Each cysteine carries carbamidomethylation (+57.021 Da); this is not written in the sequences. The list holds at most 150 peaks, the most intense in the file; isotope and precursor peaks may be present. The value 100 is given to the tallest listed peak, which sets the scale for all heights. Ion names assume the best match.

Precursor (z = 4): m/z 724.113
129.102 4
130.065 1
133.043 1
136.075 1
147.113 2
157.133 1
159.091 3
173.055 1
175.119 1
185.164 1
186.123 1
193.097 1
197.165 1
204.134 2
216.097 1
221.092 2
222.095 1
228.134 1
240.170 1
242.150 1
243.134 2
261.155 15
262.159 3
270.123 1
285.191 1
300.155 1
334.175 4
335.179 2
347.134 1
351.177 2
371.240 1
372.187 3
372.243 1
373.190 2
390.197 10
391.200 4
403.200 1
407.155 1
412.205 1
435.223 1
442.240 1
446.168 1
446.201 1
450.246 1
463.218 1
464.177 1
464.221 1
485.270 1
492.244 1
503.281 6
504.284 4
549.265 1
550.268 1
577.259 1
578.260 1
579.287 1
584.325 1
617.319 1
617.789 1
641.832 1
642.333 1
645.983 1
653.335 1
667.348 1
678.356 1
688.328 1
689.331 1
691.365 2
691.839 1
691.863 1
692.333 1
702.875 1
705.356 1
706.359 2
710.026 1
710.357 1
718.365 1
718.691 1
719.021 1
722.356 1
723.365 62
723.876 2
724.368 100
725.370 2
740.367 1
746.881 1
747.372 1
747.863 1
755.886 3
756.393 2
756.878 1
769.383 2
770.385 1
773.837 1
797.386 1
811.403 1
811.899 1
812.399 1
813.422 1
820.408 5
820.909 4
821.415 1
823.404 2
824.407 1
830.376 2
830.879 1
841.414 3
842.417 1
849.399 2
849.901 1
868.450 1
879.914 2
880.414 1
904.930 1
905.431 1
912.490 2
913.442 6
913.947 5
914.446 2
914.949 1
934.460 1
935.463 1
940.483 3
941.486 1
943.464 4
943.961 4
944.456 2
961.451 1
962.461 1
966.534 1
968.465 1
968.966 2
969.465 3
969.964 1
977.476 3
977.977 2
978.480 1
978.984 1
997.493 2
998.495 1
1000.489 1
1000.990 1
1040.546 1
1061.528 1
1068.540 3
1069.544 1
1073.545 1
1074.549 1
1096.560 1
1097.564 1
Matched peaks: {"913.442": "y14++", "913.947": "y14++ isotope", "820.408": "y13++", "129.102": "y1-H2O", "820.909": "y13++ isotope", "841.414": "b7", "755.886": "y12++", "159.091": "immonium W", "940.483": "b8", "1068.540": "b9", "977.476": "y15++", "969.465": "y15-NH3++ isotope", "756.393": "y12++ isotope", "914.446": "y14++ 2nd isotope", "968.966": "y15-NH3++", "823.404": "b7-H2O", "977.977": "y15++ isotope", "691.365": "y11++", "147.113": "y1", "912.490": "a8", "1069.544": "b9 isotope", "842.417": "b7 isotope", "905.431": "y14-NH3++ isotope", "821.415": "y13++ 2nd isotope", "978.480": "y15++ 2nd isotope", "641.832": "y10++", "442.240": "b3", "904.930": "y14-NH3++", "740.367": "b6", "718.691": "y17+++", "173.055": "b1", "722.356": "b6-H2O", "719.021": "y17+++ isotope", "133.043": "immonium C(cam)", "811.899": "y13-H2O++ isotope", "941.486": "b8 isotope", "966.534": "y8", "811.403": "y13-H2O++", "584.325": "y5", "824.407": "b7-H2O isotope", "914.949": "y14++ 3rd isotope", "812.399": "y13-H2O++ 2nd isotope", "692.333": "b11++", "691.863": "y11++ isotope", "968.465": "y15-H2O++", "1040.546": "a9", "412.205": "b7-H2O++", "642.333": "y10++ isotope", "969.964": "y15-NH3++ 2nd isotope", "813.422": "a7", "653.335": "b5", "797.386": "b13-H2O++", "746.881": "y12-H2O++", "747.372": "y12-NH3++", "978.984": "y15++ 3rd isotope"}
Shortlist: {"[Carbamyl]-EIRPNSTVQWEEVCRPWVSGHRK": "99%"}
PTMs: carbamylation on the N-terminus; Formula: C125H193N41O37S; Explained intensity: 23%; Source protein: Coagulation factor XIII A chain (F13A1, P00488); Organism: Homo sapiens; Measured neutral mass: 2892.423 Da

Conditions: Organism: Homo sapiens. Experimental condition: clinical group: histologically normal; time: fetal; material: testis; extract: basic reversed-phase peptide fractionation; method: basic reversed-phase fractionation, LTQ Orbitrap Elite; fraction: 29. The proteins were cleaved with trypsin. The technique used to fragment the peptides was HCD.